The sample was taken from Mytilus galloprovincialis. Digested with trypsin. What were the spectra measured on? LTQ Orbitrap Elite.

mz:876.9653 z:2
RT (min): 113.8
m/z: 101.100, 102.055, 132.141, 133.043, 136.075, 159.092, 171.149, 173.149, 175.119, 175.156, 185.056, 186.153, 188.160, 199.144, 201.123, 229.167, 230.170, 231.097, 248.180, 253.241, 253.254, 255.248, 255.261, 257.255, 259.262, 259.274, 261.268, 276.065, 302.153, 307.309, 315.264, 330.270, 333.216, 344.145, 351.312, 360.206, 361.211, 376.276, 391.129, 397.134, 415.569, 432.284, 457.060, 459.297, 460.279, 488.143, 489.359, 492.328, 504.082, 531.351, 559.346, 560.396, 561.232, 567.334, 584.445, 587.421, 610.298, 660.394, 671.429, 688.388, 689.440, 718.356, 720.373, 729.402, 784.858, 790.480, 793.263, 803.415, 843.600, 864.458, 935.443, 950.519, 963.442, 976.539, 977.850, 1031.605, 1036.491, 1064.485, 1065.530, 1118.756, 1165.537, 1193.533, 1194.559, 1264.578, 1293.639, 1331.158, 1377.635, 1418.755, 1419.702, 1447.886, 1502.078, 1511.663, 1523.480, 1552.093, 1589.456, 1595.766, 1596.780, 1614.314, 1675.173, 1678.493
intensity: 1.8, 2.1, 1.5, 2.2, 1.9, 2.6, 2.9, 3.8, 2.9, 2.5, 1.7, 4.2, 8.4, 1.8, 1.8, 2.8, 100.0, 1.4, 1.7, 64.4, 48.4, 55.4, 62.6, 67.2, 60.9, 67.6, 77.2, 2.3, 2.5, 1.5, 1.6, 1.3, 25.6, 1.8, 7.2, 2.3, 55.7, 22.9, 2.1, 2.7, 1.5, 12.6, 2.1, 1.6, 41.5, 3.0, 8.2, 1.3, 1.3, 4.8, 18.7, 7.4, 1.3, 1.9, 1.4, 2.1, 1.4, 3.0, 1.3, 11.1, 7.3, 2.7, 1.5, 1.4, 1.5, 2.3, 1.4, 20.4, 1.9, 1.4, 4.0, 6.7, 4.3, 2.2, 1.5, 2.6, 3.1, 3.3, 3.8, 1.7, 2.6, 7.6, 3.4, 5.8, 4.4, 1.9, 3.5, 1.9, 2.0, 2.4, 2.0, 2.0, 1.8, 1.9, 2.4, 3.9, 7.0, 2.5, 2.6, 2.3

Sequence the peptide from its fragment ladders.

Given a precursor m/z of 876.9653 and a charge of 2+, the neutral mass equals 1751.916 Da.

y series (read from the C-terminus; start 19.018, water plus a proton):
y1 376.276: +357.258 = K(+229.16)
y2 489.359: +113.083 = L/I
y3 560.396: +71.037 = A
y4 689.440: +129.044 = E
y5 790.480: +101.040 = T
y6 950.519: +160.039 = C(+57.02)
y7 1065.530: +115.011 = D
y9 1293.639: +228.109 = a gap that fits D + L/I, or E + V, or M + P (order open)
Difference between MH+ and the last y ion: 459.28 = a gap that fits M + V, after taking off the terminal +229.16 (order open)

In the b series, reading runs from the N-terminus and begins at a proton (1.007):
b1 361.211: +360.204 = M with the terminal +229.16
b2 460.279: +99.068 = V
b3 559.346: +99.067 = V
b4 688.388: +129.042 = E
b5 803.415: +115.027 = D
b6 963.442: +160.027 = C(+57.02)
b7 1064.485: +101.043 = T
b8 1193.533: +129.048 = E
b9 1264.578: +71.045 = A
Gap between the last b ion and the whole peptide (MH+, less water): 470.33 = a gap that fits K(+229.16) + L/I (order open)

The match is the peptide [+229.1629]-MVVEDC[+57.0215]TEALK[+229.1629]. Its calculated mass is 1751.920 Da. Telling L from I takes more than these masses.

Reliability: 0.99
Matched peaks:
102.055,imm. E
133.043,imm. C(cam)
230.170,tag ion
333.216,a1
344.145,internal-VED
361.211,b1
376.276,y1
391.129,internal-C[+57.0215]TE
432.284,a2
460.279,b2
489.359,y2
531.351,a3
559.346,b3
560.396,y3
660.394,a4
671.429,y4-H2O
688.388,b4
689.440,y4
790.480,y5
803.415,b5
950.519,y6
963.442,b6
1036.491,a7
1064.485,b7
1065.530,y7
1165.537,a8
1193.533,b8
1264.578,b9
1293.639,y9
1377.635,b10